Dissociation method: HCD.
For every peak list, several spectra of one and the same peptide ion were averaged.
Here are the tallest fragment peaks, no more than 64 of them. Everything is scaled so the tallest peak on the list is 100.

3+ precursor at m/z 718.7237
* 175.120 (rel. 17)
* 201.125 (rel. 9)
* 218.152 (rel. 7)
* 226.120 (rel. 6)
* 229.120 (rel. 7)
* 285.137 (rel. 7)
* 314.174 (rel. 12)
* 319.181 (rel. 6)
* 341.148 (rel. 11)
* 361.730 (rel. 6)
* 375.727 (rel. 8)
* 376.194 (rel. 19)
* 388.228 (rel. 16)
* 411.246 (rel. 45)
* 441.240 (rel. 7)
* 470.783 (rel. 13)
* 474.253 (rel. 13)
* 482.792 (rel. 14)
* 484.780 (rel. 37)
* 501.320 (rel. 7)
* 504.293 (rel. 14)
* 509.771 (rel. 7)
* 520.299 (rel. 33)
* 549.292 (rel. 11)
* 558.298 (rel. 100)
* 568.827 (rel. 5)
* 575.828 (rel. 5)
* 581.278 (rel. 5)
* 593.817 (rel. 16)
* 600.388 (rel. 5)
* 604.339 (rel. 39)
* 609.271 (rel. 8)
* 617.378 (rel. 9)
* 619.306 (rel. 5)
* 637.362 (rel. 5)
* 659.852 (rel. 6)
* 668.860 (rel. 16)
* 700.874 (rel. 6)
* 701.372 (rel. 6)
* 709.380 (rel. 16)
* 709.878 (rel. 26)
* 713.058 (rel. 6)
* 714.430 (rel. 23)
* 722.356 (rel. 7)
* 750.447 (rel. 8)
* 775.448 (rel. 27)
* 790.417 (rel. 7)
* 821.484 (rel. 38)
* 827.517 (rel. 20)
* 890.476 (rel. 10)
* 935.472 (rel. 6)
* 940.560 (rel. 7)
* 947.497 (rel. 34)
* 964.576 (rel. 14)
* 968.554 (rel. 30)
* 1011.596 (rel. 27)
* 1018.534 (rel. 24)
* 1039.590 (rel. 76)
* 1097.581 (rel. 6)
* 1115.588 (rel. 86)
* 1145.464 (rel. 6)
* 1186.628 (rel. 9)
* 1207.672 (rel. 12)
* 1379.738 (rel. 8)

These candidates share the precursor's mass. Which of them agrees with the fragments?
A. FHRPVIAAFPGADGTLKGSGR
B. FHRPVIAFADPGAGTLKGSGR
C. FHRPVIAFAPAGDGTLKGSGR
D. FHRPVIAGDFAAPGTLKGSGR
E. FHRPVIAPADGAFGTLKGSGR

Answer: C

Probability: 99%
Fragment annotation: y1 175.120 | y4 376.194 | y5 504.293 | y6 617.378 | y8 775.448 | y8²⁺ 388.228 | y9 890.476 | y10 947.497 | y10²⁺ 474.253 | y11 1018.534 | y11²⁺ 509.771 | y12 1115.588 | y12²⁺ 558.298 | y13 1186.628 | y13²⁺ 593.817 | b2 285.137 | b3 441.240 | b5 637.362 | b6 750.447 | b6²⁺ 375.727 | b7 821.484 | b7²⁺ 411.246 | b8 968.554 | b8²⁺ 484.780 | b9 1039.590 | b9²⁺ 520.299 | b10²⁺ 568.827 | b11 1207.672 | b11²⁺ 604.339 | b13 1379.738 | y12-H2O 1097.581 | y12-H2O²⁺ 549.292 | b14-H2O²⁺ 709.878 | a8 940.560 | a9 1011.596 | prec-NH3³⁺ 713.058 | internal PAG 226.120 | internal PAGD 341.148